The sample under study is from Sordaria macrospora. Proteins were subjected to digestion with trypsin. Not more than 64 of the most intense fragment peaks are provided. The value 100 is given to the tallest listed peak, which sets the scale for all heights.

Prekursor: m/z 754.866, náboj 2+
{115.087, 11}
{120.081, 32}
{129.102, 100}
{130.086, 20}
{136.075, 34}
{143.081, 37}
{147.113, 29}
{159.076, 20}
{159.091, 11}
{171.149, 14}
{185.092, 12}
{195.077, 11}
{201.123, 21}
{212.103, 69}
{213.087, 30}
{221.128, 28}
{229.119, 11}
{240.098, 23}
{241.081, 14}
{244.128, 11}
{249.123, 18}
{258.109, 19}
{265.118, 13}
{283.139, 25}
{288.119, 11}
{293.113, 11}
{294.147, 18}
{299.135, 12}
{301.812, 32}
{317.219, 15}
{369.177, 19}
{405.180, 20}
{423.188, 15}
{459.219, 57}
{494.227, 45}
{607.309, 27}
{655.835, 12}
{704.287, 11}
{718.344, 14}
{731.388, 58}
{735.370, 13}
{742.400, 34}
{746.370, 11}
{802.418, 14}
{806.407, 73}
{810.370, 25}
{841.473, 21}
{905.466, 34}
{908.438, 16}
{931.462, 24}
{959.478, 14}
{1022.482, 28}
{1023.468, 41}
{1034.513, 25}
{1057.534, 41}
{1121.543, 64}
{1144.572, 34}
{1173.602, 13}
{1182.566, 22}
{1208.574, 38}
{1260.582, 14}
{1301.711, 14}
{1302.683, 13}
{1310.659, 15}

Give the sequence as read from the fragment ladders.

Neutral precursor mass: 1507.717 Da, from m/z 754.866 at charge 2+.

The y series is read from the C-terminus and starts from water plus a proton (19.018):
y1 147.113: +128.095 = K
y2 294.147: +147.034 = M(+15.99)
y3 423.188: +129.041 = E
y4 494.227: +71.039 = A
y5 607.309: +113.082 = L/I
y6 735.370: +128.061 = Q
y7 806.407: +71.037 = A
y8 905.466: +99.059 = V
y9 1034.513: +129.047 = E
y10 1121.543: +87.030 = S
y11 1208.574: +87.031 = S
From the end of the y ladder to the whole peptide (MH+): 300.15 = an unread stretch

From these steps alone: [300.15]SSEVAQLAEM[Oxidation]K. L = Leu or Ile.

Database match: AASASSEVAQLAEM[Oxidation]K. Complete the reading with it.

300.15 = AASA (calculated 300.143)
Whole peptide: calculated 1507.719 Da, measured 1507.717.

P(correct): 0.99
Marked peaks: y1-H2O 129.102; y7 806.407; b3-H2O 212.103; y10 1121.543; y4 494.227; y11 1208.574; b2 143.081; y8 905.466; y11-CH4SO 1144.572; y1 147.113; y5 607.309; b4-H2O 283.139; y9 1034.513; y8-CH4SO 841.473; y1-NH3 130.086; y3-H2O 405.180; y2 294.147; y3 423.188; y6-NH3 718.344; y6 735.370; a2 115.087